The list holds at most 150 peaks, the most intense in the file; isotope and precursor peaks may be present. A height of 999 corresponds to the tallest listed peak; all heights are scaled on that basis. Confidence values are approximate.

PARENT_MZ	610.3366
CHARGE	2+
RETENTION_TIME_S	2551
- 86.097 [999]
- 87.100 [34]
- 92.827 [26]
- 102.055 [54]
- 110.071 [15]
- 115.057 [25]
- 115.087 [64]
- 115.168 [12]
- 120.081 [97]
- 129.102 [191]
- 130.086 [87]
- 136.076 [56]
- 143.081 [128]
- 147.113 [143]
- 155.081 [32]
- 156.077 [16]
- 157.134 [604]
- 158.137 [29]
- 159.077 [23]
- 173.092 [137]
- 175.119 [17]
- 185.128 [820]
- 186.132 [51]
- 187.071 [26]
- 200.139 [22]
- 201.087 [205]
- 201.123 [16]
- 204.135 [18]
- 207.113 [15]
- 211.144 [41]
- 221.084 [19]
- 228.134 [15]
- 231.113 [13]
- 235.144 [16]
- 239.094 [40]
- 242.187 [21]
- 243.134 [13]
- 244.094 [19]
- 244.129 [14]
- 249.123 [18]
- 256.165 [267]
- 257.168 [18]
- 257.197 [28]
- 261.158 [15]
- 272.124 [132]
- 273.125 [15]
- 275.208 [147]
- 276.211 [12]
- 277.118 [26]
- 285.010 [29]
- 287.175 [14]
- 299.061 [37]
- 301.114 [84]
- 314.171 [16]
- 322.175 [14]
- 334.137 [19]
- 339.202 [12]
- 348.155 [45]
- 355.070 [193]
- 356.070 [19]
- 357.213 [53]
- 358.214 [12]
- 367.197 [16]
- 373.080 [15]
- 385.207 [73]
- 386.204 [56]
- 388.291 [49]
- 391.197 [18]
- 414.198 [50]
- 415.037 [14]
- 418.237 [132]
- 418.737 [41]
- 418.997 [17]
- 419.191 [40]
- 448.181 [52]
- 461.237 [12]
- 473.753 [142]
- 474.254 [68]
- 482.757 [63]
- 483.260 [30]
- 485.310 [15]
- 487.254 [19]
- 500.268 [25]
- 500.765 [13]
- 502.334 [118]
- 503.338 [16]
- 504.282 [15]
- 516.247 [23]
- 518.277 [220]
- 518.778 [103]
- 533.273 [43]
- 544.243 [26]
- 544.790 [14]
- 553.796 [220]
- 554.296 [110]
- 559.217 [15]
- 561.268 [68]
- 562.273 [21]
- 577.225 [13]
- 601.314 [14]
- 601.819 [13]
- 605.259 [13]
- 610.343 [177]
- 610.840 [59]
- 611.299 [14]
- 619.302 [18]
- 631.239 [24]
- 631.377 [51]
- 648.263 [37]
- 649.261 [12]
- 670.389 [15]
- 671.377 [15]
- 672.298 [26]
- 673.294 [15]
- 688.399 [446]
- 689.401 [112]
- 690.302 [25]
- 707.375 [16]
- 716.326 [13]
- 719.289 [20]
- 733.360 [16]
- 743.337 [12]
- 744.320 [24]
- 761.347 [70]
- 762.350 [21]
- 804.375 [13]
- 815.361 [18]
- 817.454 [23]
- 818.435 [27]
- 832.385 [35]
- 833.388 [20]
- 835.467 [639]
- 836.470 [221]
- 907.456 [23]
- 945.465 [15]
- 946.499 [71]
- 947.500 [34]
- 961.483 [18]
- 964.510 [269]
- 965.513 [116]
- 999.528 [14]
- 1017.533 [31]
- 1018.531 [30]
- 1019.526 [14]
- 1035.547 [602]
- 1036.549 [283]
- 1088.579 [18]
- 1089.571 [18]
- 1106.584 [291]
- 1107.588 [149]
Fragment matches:
86.10 imm L/I
87.10 imm L/I+i
102.06 imm E
115.09 internal-AA-CO
120.08 imm F
129.10 y1-H2O
130.09 y1-NH3
143.08 internal-AA
147.11 y1
157.13 a2
158.14 a2+i
159.08 internal-GE-CO
173.09 internal-AE-CO
185.13 b2
186.13 b2+i
187.07 internal-GE
200.14 internal-NI-CO
201.09 internal-AE
228.13 internal-NI
242.19 internal-IK
244.09 internal-EN
249.12 internal-EF-CO
256.17 b3
257.17 b3+i
257.20 y2-H2O
272.12 internal-AAE
273.13 internal-AAE+i
275.21 y2
276.21 y2+i
277.12 internal-EF
301.11 internal-GEN
334.14 internal-EFG
348.16 internal-AEF
357.21 a4
358.21 a4+i
367.20 b4-H2O
385.21 b4
388.29 y3
414.20 internal-GENI
418.24 y7(2+)
418.74 y7(2+)+i
419.19 internal-AAEF
448.18 internal-FGEN
473.75 y8-H2O(2+)
474.25 y8-H2O(2+)+i
482.76 y8(2+)
483.26 y8(2+)+i
485.31 y4-NH3
502.33 y4
503.34 y4+i
518.28 y9(2+)
518.78 y9(2+)+i
544.79 y10-H2O(2+)
553.80 y10(2+)
554.30 y10(2+)+i
631.38 y5
670.39 y6-H2O
671.38 y6-NH3
688.40 y6
689.40 y6+i
815.36 b8-NH3
817.45 y7-H2O
818.44 y7-NH3
832.39 b8
833.39 b8+i
835.47 y7
836.47 y7+i
945.47 b9
946.50 y8-H2O
947.50 y8-H2O+i
964.51 y8
965.51 y8+i
1017.53 y9-H2O
1018.53 y9-H2O+i
1019.53 y9-H2O+2i
1035.55 y9
1036.55 y9+i
1088.58 y10-H2O
1106.58 y10
1107.59 y10+i
ID: IAAEFGENIKK (0.99)
Mods: none
Chemical formula: C55H90N14O17
Precursor error: -1.8 ppm
Share of listed intensity explained: 84%
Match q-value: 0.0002
Source protein: Malate dehydrogenase (mdh, D8DU30)
Protein positions: 102-112
Taxon: Segatella baroniae
Order taken from the database: none

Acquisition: The sample comes from Segatella baroniae B14. Recorded for this sample: strain: B14; material: cells; medium: M2-B. Protease for the digest: trypsin. MS/MS on Q Exactive HF, fragmentation by HCD.